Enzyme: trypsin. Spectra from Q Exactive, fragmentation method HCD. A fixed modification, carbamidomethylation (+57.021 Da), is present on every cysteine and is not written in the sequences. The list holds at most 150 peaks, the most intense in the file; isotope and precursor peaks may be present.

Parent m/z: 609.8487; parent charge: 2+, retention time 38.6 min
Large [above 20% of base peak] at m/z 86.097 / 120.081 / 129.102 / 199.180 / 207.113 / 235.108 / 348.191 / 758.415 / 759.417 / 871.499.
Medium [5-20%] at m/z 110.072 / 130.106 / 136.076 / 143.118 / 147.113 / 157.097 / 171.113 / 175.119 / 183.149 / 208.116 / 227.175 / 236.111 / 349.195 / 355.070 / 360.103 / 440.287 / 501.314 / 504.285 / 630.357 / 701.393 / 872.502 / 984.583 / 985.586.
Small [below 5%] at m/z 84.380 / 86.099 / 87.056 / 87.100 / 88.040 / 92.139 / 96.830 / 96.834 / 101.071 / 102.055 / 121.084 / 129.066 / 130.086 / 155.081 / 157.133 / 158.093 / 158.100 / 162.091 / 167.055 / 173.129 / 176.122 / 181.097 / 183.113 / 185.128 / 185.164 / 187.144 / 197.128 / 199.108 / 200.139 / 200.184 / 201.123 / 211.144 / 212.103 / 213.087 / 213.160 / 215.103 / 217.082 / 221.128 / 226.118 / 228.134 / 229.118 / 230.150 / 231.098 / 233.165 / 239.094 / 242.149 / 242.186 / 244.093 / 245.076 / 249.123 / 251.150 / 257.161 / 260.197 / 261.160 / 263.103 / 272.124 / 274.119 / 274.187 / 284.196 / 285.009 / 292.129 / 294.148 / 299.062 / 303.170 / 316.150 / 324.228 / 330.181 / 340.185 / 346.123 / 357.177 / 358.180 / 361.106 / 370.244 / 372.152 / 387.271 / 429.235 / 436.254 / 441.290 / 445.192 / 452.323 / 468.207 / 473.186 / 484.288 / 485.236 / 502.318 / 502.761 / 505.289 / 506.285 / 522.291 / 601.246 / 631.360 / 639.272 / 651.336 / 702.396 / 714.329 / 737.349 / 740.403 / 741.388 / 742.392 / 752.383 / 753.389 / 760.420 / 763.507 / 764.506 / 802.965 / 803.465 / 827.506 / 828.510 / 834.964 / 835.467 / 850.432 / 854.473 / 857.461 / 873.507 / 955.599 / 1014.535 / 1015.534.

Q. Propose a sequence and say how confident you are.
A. SFLIGAENLVR
Estimated confidence: 99%
Competing matches: none

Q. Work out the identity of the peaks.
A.
86.097  immonium L/I
87.056  immonium N
87.100  immonium L/I isotope
101.071  internal-GA-CO
102.055  immonium E
120.081  immonium F
121.084  immonium F isotope
129.066  internal-GA
143.118  internal-IG-CO
158.093  y1-NH3+
171.113  internal-IG
175.119  y1+
176.122  y1+ isotope
185.164  internal-LV-CO
199.180  internal-LI-CO
200.139  internal-NL-CO
200.184  internal-LI-CO isotope
207.113  a2+
208.116  a2+ isotope
213.160  internal-LV
227.175  internal-LI
228.134  internal-NL
233.165  internal-FL-CO
235.108  b2+
236.111  b2+ isotope
242.149  internal-IGA
244.093  internal-EN
257.161  y2-NH3+
261.160  internal-FL
274.187  y2+
284.196  internal-LIG
330.181  b3-H2O+
348.191  b3+
349.195  b3+ isotope
357.177  internal-ENL
370.244  y3-NH3+
372.152  internal-GAEN
387.271  y3+
436.254  y8++
484.288  y4-NH3+
501.314  y4+
502.318  y4+ isotope
630.357  y5+
631.360  y5+ isotope
701.393  y6+
702.396  y6+ isotope
740.403  y7-H2O+
741.388  y7-NH3+
742.392  y7-NH3+ isotope
758.415  y7+
759.417  y7+ isotope
760.420  y7+ 2nd isotope
854.473  y8-NH3+
871.499  y8+
872.502  y8+ isotope
873.507  y8+ 2nd isotope
984.583  y9+
985.586  y9+ isotope

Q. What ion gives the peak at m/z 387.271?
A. The signal at m/z 387.271 is annotated y3+: the last 3 residues (LVR), charge 1+.

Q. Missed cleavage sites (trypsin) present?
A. No site was missed.

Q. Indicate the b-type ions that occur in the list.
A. b2 and b3.